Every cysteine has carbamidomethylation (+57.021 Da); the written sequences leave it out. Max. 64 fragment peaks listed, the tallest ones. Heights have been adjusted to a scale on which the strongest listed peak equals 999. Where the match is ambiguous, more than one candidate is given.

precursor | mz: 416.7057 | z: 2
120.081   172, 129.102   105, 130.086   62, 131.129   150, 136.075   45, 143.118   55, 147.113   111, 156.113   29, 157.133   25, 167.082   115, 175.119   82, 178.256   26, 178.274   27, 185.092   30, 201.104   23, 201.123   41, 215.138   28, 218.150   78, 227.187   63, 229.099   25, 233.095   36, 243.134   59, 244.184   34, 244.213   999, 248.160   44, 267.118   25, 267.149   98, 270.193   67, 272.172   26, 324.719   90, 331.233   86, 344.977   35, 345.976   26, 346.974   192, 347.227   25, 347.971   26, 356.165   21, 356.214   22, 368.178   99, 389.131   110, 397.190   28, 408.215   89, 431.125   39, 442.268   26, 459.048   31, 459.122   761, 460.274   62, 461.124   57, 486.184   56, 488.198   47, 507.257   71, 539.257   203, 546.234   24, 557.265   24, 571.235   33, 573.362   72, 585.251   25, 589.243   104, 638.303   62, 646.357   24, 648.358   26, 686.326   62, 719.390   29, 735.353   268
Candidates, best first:
* PPMCVTK 0.90
Mods: only the fixed ones
Chemical formula: C35H61N9O10S2
Monoisotopic mass: 831.3983 Da
Intensity explained: 16%
Bond coverage: 6 of 6
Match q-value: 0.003
Protein match: Alanine--glyoxylate aminotransferase 2, mitochondrial (Agxt2, Q3UEG6)
Observed mass: 831.397 Da
Specificity: one end was not made by the enzyme
What each peak is: 129.102: y1-H2O, 130.086: y1-NH3, 147.113: y1, 248.160: y2, 347.227: y3, 368.178: y6(2+), 486.184: b4, 507.257: y4, 585.251: b5, 638.303: y5, 735.353: y6

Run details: The sample under study is from Mus musculus. Experimental condition: material: liver; time: adult; extract: 80S ribosome (monosome) proteins. The proteins had been digested by trypsin. Instrument: Orbitrap Fusion Lumos, HCD.